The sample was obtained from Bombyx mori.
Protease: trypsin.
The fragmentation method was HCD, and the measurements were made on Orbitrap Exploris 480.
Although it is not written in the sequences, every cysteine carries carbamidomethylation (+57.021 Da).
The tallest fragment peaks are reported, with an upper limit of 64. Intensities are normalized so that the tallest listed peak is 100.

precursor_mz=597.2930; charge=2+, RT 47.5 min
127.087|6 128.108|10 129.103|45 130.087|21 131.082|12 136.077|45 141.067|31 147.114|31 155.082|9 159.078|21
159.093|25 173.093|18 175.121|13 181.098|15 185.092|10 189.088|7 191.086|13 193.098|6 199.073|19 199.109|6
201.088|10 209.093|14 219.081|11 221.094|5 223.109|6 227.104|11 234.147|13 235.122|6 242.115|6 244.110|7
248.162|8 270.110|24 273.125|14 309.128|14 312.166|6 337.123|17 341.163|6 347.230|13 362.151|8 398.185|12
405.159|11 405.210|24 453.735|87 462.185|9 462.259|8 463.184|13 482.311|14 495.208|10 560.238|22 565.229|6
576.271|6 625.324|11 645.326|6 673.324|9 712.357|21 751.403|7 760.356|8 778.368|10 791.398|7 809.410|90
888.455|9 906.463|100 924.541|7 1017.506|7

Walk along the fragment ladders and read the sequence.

The precursor is at m/z 597.2930, its charge is 2+, and its neutral mass is 1192.571 Da.

y ions: C-terminus first, starting mass water plus a proton (19.018):
y1 147.114: +128.096 = K
y2 234.147: +87.033 = S
y3 347.230: +113.083 = L/I
y4 462.259: +115.029 = D
y5 625.324: +163.065 = Y
y6 712.357: +87.033 = S
y7 809.410: +97.053 = P
y8 906.463: +97.053 = P
The whole peptide (MH+) lies 287.12 above the last y ion, matching a gap that may be T + W (this step gives no order)

Sequence with mass gaps: (287.12 Da)PPSYDLSK. L is written for L/I.

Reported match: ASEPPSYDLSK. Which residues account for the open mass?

287.12 = ASE (calculated 287.112)
The peptide's calculated mass is 1192.561 Da.

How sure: 0.99
Ions assigned: y1 +K at 147.114, y2 +S at 234.147, y3 +L at 347.230, y4 +D at 462.259, y5 +Y at 625.324, y6 +S at 712.357, y7 +P at 809.410, y7 2+ at 405.210, y8 +P at 906.463, y8 2+ at 453.735, b2 +AS at 159.078, y1-H2O at 129.103, y1-NH3 at 130.087, y7-H2O at 791.398, y8-H2O at 888.455, b2-H2O at 141.067, b3-H2O at 270.110, a2 at 131.082, internal PS at 185.092, internal EP-CO at 199.109, internal EP-H2O at 209.093, internal EP at 227.104, internal PSYD at 463.184, internal PPSYD at 560.238, internal PSYDL at 576.271, internal PPSYDL at 673.324, immonium Y at 136.077